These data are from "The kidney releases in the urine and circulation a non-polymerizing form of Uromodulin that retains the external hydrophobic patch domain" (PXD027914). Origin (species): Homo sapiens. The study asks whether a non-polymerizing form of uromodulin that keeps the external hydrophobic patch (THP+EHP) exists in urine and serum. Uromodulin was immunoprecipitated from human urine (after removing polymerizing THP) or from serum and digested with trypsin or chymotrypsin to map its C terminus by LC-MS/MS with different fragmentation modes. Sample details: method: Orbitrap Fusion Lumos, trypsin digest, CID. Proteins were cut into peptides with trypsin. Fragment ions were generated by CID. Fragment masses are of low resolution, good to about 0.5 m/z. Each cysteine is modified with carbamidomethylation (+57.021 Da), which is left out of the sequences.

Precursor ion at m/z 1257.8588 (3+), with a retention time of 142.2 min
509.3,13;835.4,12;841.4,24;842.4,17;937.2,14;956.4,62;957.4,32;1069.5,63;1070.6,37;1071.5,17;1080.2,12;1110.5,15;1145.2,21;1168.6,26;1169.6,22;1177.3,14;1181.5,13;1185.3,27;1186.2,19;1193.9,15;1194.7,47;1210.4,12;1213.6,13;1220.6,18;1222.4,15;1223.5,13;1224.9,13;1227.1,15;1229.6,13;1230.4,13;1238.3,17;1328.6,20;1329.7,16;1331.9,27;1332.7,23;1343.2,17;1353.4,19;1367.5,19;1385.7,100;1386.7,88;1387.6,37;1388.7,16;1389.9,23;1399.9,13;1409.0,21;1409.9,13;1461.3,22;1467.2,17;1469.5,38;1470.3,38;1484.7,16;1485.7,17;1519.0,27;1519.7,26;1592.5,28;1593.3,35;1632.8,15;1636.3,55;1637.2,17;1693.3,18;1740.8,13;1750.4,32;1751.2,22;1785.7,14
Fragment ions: 509.3 y4, 841.4 y7, 956.4 y8, 1069.5 y9, 1168.6 y10, 1328.6 y11, 1385.7 y12, 1484.7 y13, 937.2 y17²⁺, 1181.5 y21²⁺, 1331.9 y24²⁺, 1469.5 y26²⁺, 1519.0 y27²⁺, 1592.5 y28²⁺, 835.4 b7, 1110.5 b9, 1080.2 b19²⁺, 1193.9 b21²⁺, 1222.4 b22²⁺, 1409.0 b25²⁺, 1740.8 y31-H2O²⁺, 1213.6 b22-H2O²⁺, 1343.2 b24-H2O²⁺, 842.4 y7 isotope, 957.4 y8 isotope, 1070.6 y9 isotope, 1169.6 y10 isotope, 1329.7 y11 isotope, 1386.7 y12 isotope, 1485.7 y13 isotope
Top hit: CIDLSFVCDGDKDCVDGSDEVGCVLN(+0.98)CTASQFK
Confidence: likely
Not ruled out: CIDLSFVCDGDKDCVDGSDEVGCVLNCTASQ(+0.98)FK, long shot
Source protein: Low-density lipoprotein receptor-related protein 2 (LRP2, P98164); Position in protein: 1161-1193; Observed mass: 3770.555 Da